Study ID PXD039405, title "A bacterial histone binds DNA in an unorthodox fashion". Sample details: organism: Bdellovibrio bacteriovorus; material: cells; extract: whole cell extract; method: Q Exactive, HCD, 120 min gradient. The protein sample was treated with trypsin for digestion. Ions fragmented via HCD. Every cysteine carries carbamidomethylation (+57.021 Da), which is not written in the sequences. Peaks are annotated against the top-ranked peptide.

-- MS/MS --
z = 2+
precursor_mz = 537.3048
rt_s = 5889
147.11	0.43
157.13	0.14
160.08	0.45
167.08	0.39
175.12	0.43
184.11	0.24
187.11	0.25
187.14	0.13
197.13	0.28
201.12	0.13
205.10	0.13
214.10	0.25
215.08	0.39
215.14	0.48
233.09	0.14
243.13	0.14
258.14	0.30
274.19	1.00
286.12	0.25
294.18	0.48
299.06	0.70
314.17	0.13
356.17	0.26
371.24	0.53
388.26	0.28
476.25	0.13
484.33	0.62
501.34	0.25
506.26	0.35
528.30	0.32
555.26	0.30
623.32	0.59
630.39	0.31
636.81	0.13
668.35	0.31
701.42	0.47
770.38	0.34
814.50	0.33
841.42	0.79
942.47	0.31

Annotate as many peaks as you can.
147.11 -> y1; 258.14 -> y2-NH3; 314.17 -> internal LAE; 356.17 -> b3-NH3; 388.26 -> y3; 501.34 -> y4; 528.30 -> p-H2O^2; 555.26 -> b5-H2O; 630.39 -> y5; 668.35 -> b6-H2O; 701.42 -> y6; 814.50 -> y7

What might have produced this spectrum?
QMLAEILQK (confident, 99%)

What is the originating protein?
ABC transporter ATP-binding protein (B9G79_01685, A0A1Z3ND26, Bdellovibrio bacteriovorus), residues 210 to 218.

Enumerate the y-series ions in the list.
y1, y3, y4, y5, y6 and y7.

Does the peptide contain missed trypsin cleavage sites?
None.

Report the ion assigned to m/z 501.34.
You are looking at y4 at m/z 501.34, which corresponds to the last 4 residues (ILQK), charge 1+.